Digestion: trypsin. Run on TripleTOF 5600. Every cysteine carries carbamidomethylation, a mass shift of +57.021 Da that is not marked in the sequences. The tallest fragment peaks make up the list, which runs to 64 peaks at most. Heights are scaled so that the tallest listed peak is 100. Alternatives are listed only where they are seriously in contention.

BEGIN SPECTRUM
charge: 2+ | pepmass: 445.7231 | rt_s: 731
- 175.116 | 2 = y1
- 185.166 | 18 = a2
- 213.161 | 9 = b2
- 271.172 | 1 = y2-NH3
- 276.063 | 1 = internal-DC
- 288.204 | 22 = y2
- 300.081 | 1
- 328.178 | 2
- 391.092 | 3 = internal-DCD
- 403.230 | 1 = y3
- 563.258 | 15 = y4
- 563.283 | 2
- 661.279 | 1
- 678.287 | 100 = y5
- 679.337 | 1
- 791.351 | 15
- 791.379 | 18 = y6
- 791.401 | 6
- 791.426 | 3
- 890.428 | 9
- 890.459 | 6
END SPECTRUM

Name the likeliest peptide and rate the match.
VLDCDLR
Probability correct: 0.99

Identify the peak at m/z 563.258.
The signal at m/z 563.258 corresponds to y4, namely the last 4 residues (CDLR), charge 1+.

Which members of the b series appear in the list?
b2.

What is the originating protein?
Hemolymph clottable protein (C7M84_016267, A0A423SNP0), residues 22 to 28 (other genes whose proteins hold it: 2).